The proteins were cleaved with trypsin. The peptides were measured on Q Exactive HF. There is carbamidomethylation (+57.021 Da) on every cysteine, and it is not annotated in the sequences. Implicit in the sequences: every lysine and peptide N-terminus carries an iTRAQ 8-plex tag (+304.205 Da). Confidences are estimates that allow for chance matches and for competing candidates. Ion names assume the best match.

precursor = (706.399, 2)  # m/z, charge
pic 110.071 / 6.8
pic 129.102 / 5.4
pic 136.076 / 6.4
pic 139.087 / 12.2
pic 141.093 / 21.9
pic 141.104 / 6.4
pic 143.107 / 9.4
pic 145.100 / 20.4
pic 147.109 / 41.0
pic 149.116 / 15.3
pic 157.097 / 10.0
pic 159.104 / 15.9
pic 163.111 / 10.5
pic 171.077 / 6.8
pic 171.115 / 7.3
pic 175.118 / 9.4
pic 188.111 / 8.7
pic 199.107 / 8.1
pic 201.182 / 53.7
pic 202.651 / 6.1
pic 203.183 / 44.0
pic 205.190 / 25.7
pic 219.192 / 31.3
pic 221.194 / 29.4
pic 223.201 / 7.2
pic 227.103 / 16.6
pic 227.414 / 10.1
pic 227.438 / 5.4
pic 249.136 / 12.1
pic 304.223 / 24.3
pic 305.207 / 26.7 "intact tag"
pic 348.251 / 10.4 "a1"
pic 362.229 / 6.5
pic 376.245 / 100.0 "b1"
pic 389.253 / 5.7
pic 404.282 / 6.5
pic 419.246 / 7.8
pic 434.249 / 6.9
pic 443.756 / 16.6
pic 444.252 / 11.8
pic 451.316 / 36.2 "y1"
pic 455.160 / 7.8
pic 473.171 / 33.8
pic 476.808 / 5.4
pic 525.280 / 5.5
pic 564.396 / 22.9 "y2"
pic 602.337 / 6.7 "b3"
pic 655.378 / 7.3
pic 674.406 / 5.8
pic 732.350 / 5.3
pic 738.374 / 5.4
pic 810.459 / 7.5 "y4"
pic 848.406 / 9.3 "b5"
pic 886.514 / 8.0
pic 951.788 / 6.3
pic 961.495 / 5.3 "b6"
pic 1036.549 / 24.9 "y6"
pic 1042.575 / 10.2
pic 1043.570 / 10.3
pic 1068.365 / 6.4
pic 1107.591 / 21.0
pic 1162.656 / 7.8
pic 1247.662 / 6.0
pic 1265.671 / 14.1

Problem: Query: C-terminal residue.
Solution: The residue is lysine (K).

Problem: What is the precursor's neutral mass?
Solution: The value is 1410.783 Da, the product of (m/z − 1.00728) and 2.

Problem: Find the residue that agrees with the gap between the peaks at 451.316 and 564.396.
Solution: Between the peaks lies a gap of 113.080, matching leucine or isoleucine (L/I), for which the residue mass is 113.084.

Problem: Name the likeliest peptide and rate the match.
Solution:
1. APEMDIK [0.85]
2. none of these [0.15]